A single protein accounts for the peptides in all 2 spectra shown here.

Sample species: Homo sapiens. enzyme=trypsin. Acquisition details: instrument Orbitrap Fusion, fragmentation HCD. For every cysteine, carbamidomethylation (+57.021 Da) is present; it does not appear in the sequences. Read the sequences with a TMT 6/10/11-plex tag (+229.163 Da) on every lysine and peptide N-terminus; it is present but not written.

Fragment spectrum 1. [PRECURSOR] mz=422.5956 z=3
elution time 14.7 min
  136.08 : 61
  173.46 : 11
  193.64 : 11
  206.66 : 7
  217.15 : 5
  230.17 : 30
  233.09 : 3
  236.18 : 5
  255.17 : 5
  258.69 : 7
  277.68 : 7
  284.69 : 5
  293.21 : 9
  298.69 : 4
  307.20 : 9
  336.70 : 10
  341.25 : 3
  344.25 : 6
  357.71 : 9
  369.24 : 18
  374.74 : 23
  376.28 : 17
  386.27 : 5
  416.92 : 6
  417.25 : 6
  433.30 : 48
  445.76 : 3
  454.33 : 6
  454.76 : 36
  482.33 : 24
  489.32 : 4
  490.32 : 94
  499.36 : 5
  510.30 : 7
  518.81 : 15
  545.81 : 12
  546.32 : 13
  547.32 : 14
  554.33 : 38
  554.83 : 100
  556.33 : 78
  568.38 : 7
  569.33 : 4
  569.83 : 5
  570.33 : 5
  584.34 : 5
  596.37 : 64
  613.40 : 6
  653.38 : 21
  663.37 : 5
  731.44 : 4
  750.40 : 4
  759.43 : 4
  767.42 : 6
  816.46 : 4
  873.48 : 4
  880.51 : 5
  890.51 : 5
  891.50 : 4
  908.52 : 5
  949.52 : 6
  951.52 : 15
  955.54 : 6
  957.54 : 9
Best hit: RLNYGGK, high, 99%
Ions assigned:
  136.08 : 61 "imm(Y)"
  173.46 : 11 "n/a"
  193.64 : 11 "b1 2+"
  206.66 : 7 "n/a"
  217.15 : 5 "y2 2+"
  230.17 : 30 "cleaved tag"
  233.09 : 3 "n/a"
  236.18 : 5 "n/a"
  255.17 : 5 "n/a"
  258.69 : 7 "n/a"
  277.68 : 7 "n/a"
  284.69 : 5 "n/a"
  293.21 : 9 "n/a"
  298.69 : 4 "b3-NH3 2+"
  307.20 : 9 "b3 2+"
  336.70 : 10 "n/a"
  341.25 : 3 "n/a"
  344.25 : 6 "n/a"
  357.71 : 9 "n/a"
  369.24 : 18 "n/a"
  374.74 : 23 "n/a"
  376.28 : 17 "y1"
  386.27 : 5 "b1"
  416.92 : 6 "prec-NH3 3+"
  417.25 : 6 "n/a"
  433.30 : 48 "y2"
  445.76 : 3 "b6 2+"
  454.33 : 6 "n/a"
  454.76 : 36 "n/a"
  482.33 : 24 "b2-NH3"
  489.32 : 4 "n/a"
  490.32 : 94 "y3"
  499.36 : 5 "b2"
  510.30 : 7 "n/a"
  518.81 : 15 "n/a"
  545.81 : 12 "n/a"
  546.32 : 13 "n/a"
  547.32 : 14 "n/a"
  554.33 : 38 "n/a"
  554.83 : 100 "n/a"
  556.33 : 78 "n/a"
  568.38 : 7 "n/a"
  569.33 : 4 "n/a"
  569.83 : 5 "n/a"
  570.33 : 5 "n/a"
  584.34 : 5 "n/a"
  596.37 : 64 "b3-NH3"
  613.40 : 6 "b3"
  653.38 : 21 "y4"
  663.37 : 5 "n/a"
  731.44 : 4 "n/a"
  750.40 : 4 "y5-NH3"
  759.43 : 4 "b4-NH3"
  767.42 : 6 "y5"
  816.46 : 4 "b5-NH3"
  873.48 : 4 "b6-NH3"
  880.51 : 5 "y6"
  890.51 : 5 "b6"
  891.50 : 4 "n/a"
  908.52 : 5 "n/a"
  949.52 : 6 "n/a"
  951.52 : 15 "n/a"
  955.54 : 6 "n/a"
  957.54 : 9 "n/a"

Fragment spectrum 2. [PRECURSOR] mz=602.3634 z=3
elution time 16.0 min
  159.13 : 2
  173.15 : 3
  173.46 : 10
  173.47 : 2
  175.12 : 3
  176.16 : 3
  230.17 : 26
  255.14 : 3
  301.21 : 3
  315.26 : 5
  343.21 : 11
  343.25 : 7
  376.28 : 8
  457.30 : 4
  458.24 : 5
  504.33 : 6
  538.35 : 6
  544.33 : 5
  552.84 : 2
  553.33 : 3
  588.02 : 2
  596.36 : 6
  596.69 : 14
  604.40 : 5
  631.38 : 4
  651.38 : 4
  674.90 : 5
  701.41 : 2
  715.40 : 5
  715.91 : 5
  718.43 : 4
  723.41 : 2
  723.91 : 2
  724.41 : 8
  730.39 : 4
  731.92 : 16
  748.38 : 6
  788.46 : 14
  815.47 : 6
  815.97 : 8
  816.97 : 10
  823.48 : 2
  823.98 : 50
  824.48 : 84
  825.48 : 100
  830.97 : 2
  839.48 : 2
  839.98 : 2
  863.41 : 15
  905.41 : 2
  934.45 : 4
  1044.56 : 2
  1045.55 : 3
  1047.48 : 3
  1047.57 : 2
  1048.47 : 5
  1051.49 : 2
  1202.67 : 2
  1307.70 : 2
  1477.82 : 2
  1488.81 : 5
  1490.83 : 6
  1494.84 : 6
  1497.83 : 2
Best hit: LNSGEKDVQK, high, 99%
Ions assigned:
  159.13 : 2 "n/a"
  173.15 : 3 "n/a"
  173.46 : 10 "n/a"
  173.47 : 2 "n/a"
  175.12 : 3 "n/a"
  176.16 : 3 "n/a"
  230.17 : 26 "cleaved tag"
  255.14 : 3 "n/a"
  301.21 : 3 "n/a"
  315.26 : 5 "a1"
  343.21 : 11 "n/a"
  343.25 : 7 "b1"
  376.28 : 8 "y1"
  457.30 : 4 "b2"
  458.24 : 5 "n/a"
  504.33 : 6 "y2"
  538.35 : 6 "y5 2+"
  544.33 : 5 "b3"
  552.84 : 2 "n/a"
  553.33 : 3 "n/a"
  588.02 : 2 "n/a"
  596.36 : 6 "prec-H2O 3+"
  596.69 : 14 "prec-NH3 3+"
  604.40 : 5 "n/a"
  631.38 : 4 "y7 2+"
  651.38 : 4 "b8 2+"
  674.90 : 5 "y8 2+"
  701.41 : 2 "y4-NH3"
  715.40 : 5 "b9 2+"
  715.91 : 5 "b9 2+ 13C"
  718.43 : 4 "y4"
  723.41 : 2 "y9-NH3 2+"
  723.91 : 2 "y9-NH3 2+ 13C"
  724.41 : 8 "n/a"
  730.39 : 4 "b5"
  731.92 : 16 "y9 2+"
  748.38 : 6 "n/a"
  788.46 : 14 "n/a"
  815.47 : 6 "n/a"
  815.97 : 8 "n/a"
  816.97 : 10 "n/a"
  823.48 : 2 "n/a"
  823.98 : 50 "n/a"
  824.48 : 84 "n/a"
  825.48 : 100 "n/a"
  830.97 : 2 "n/a"
  839.48 : 2 "n/a"
  839.98 : 2 "n/a"
  863.41 : 15 "n/a"
  905.41 : 2 "n/a"
  934.45 : 4 "n/a"
  1044.56 : 2 "n/a"
  1045.55 : 3 "n/a"
  1047.48 : 3 "n/a"
  1047.57 : 2 "n/a"
  1048.47 : 5 "n/a"
  1051.49 : 2 "n/a"
  1202.67 : 2 "b7"
  1307.70 : 2 "n/a"
  1477.82 : 2 "n/a"
  1488.81 : 5 "n/a"
  1490.83 : 6 "n/a"
  1494.84 : 6 "n/a"
  1497.83 : 2 "n/a"

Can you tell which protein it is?
Semenogelin-2 (SEMG2, Q02383).

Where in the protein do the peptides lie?
LNSGEKDVQK (418-427), RLNYGGK (477-483).

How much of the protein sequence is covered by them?
The coverage comes to 17 of 582 residues, or 3%.